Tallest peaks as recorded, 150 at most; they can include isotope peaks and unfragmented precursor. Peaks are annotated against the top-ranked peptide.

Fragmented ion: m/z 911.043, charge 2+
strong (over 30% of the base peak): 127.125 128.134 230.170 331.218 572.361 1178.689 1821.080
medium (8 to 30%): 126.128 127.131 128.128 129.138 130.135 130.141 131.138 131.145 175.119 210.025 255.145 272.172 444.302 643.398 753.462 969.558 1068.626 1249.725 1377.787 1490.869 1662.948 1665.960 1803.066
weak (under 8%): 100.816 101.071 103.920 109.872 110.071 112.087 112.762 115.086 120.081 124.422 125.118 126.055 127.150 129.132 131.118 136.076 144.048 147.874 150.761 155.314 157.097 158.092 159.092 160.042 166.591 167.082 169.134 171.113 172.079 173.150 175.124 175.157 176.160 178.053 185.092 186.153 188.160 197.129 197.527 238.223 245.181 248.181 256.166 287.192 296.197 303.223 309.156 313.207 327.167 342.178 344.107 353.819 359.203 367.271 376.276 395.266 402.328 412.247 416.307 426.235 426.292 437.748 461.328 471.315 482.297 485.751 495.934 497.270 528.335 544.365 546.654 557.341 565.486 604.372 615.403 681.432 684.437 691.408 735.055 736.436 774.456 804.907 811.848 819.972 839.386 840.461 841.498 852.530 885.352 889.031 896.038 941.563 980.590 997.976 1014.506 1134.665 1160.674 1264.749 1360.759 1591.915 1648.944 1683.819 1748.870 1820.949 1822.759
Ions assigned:
175.12: y1 +R
272.17: y2 +P
359.20: y3 +S
557.34: y5 +VV
753.46: y7 +PV
852.53: y8 +V
980.59: y9 +Q
1178.69: y11 +PT
1249.73: y12 +A
1377.79: y13 +Q
1490.87: y14 +I
331.22: b1 +[TMT6plex]-T
444.30: b2 +I
572.36: b3 +Q
643.40: b4 +A
841.50: b6 +PT
969.56: b7 +Q
1068.63: b8 +V
1264.75: b10 +PV
158.09: y1-NH3
255.15: y2-NH3
342.18: y3-NH3
736.44: y7-NH3
1160.67: y11-H2O
1360.76: y13-NH3
426.29: b2-H2O
303.22: a1
416.31: a2
544.37: a3
615.40: a4
941.56: a7
1821.08: precursor
157.10: internal SP-CO
167.08: internal SP-H2O
169.13: internal VP-CO
185.09: internal SP
197.13: internal VP
296.20: internal VPV
309.16: internal PTQ-H2O
327.17: internal PTQ
395.27: internal VPVV
426.24: internal PTQV
482.30: internal PVVVS
101.07: Q immonium
112.09: R-NH3 immonium
230.17: whole tag
126.13: tag reporter
127.13: tag reporter
127.13: tag reporter
128.13: tag reporter
128.13: tag reporter
129.13: tag reporter
129.14: tag reporter
130.14: tag reporter
130.14: tag reporter
131.14: tag reporter
131.15: tag reporter
Top candidate: [TMT6plex]-TIQAPTQVPVVVSPR - almost certain
Formula: C79[13C]4H142N21[15N]O23; Theoretical neutral mass: 1820.0723 Da; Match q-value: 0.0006; From protein: ETS-related transcription factor Elf-1 (ELF1, P32519); Position in protein: 420-434; Organism: Homo sapiens; Measured neutral mass: 1820.071 Da; Residues the ladder does not order: P5-T6, P9-V10

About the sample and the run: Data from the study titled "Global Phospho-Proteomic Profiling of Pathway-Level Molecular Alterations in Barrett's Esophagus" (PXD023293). The sample under study is from Homo sapiens. Conditions of this sample: material: esophageal biopsy; multiplexed: Barrett's esophagus, paired adjacent normal and non-Barrett's control biopsies. The sample was digested using trypsin. Tandem mass spectra were obtained on Q Exactive HF-X. Processing: isotope clusters collapsed and converted to charge 1; other peaks left as measured.